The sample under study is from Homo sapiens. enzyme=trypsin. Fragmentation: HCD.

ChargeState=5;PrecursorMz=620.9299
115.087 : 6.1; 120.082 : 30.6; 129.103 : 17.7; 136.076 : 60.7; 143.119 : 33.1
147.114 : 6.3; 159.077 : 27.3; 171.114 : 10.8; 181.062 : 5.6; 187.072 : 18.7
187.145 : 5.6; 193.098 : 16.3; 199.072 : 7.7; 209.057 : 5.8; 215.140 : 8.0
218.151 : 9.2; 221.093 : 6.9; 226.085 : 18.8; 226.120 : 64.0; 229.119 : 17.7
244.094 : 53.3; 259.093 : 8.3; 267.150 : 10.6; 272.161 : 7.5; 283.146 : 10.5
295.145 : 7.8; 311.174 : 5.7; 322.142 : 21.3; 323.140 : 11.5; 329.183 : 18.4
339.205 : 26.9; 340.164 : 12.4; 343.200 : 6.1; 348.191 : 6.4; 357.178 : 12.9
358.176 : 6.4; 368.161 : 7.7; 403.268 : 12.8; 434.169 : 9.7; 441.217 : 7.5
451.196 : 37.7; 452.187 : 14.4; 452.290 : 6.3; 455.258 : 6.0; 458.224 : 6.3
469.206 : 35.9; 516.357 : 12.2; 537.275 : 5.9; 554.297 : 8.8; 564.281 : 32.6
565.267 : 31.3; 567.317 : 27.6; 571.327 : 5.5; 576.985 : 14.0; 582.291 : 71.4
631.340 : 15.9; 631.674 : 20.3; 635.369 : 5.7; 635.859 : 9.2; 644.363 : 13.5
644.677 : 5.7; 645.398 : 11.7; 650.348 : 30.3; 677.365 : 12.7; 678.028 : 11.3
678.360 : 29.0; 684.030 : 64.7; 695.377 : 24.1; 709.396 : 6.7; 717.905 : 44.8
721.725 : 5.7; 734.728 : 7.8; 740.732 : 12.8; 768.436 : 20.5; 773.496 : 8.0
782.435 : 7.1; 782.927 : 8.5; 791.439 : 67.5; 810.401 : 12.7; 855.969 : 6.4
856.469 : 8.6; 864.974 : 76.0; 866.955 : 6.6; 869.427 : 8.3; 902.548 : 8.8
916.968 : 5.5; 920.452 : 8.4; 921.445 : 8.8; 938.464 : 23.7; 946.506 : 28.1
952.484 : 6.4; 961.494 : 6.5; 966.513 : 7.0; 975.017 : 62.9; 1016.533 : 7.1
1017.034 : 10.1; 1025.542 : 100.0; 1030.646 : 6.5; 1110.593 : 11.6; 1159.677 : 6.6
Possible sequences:
1. ENPQLLDAGITGYFFFQEKEKELGKAK: 99%
Error: +6.9 ppm; Matched intensity: 86%; Cleavages seen: 20 of 26; Source protein: Protein O-glucosyltransferase 3 (POGLUT3, Q7Z4H8); Residues: 331-357; Precursor neutral mass: 3099.613 Da
Assigned peaks: 147.114 is y1 | 218.151 is y2 | 403.268 is y4 | 516.357 is y5 | 645.398 is y6 | 773.496 is y7 | 1159.677 is y10 | 717.905 is y12++ | 791.439 is y13++ | 864.974 is y14++ | 576.985 is y14+++ | 946.506 is y15++ | 631.340 is y15+++ | 975.017 is y16++ | 650.348 is y16+++ | 1025.542 is y17++ | 684.030 is y17+++ | 721.725 is y18+++ | 1110.593 is y19++ | 740.732 is y19+++ | 244.094 is b2 | 469.206 is b4 | 582.291 is b5 | 695.377 is b6 | 810.401 is b7 | 938.464 is b9 | 129.103 is y1-H2O | 635.369 is y11-H2O++ | 635.859 is y11-NH3++ | 709.396 is y12-NH3++ | 782.435 is y13-H2O++ | 782.927 is y13-NH3++ | 855.969 is y14-H2O++ | 856.469 is y14-NH3++ | 966.513 is y16-NH3++ | 1016.533 is y17-H2O++ | 1017.034 is y17-NH3++ | 226.085 is b2-H2O | 323.140 is b3-H2O | 451.196 is b4-H2O | 564.281 is b5-H2O | 565.267 is b5-NH3 | 677.365 is b6-H2O | 920.452 is b9-H2O | 921.445 is b9-NH3 | 554.297 is a5 | 143.119 is internal GI-CO | 159.077 is internal TG | 171.114 is internal GI | 187.072 is internal DA | 187.145 is internal IT-CO | 193.098 is internal GY-CO | 215.140 is internal IT | 221.093 is internal GY | 226.120 is internal PQ | 229.119 is internal LD | 267.150 is internal FF-CO | 272.161 is internal GIT | 295.145 is internal FF | 322.142 is internal TGY | 329.183 is internal GITG | 339.205 is internal PQL | 340.164 is internal NPQ | 343.200 is internal AGIT | 357.178 is internal LDAG | 368.161 is internal GYF | 452.290 is internal PQLL | 567.317 is internal PQLLD | 120.082 is imm. F | 136.076 is imm. Y | 631.674 is y15+++ 13C